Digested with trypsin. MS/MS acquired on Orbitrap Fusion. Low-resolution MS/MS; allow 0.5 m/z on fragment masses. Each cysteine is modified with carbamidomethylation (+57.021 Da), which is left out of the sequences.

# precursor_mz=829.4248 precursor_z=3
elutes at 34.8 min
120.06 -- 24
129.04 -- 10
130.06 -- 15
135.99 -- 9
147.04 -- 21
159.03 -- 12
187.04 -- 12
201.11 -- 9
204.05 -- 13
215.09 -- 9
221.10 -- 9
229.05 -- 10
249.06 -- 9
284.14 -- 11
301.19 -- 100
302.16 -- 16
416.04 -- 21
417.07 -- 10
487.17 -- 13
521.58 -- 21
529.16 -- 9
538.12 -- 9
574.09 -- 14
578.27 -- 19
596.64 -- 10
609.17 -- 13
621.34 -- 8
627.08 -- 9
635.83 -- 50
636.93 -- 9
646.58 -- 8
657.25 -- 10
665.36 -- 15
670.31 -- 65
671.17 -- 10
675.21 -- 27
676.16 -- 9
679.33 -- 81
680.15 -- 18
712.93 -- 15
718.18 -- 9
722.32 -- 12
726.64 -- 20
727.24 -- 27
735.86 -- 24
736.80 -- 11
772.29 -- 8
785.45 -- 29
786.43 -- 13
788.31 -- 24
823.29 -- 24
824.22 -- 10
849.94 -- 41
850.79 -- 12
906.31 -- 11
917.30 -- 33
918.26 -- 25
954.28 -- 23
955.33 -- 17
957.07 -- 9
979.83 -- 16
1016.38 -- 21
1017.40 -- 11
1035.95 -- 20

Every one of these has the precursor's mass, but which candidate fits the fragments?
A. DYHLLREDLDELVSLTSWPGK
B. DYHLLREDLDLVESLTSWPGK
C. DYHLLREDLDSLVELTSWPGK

C - DYHLLREDLDSLVELTSWPGK.

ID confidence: 0.99
Annotated peaks: 147.04 -> y1, 204.05 -> y2, 301.19 -> y3, 487.17 -> y4, 574.09 -> y5, 675.21 -> y6, 788.31 -> y7, 917.30 -> y8, 1016.38 -> y9, 1035.95 -> y18++, 416.04 -> b3, 529.16 -> b4, 578.27 -> b9++, 635.83 -> b10++, 679.33 -> b11++, 735.86 -> b12++, 785.45 -> b13++, 849.94 -> b14++, 906.31 -> b15++, 957.07 -> b16++, 129.04 -> y1-H2O, 187.04 -> y2-NH3, 670.31 -> b11-H2O++, 657.25 -> y6-H2O or y12-H2O++, 135.99 -> imm Y, 159.03 -> imm W, 676.16 -> y6 M+1, 1017.40 -> y9 M+1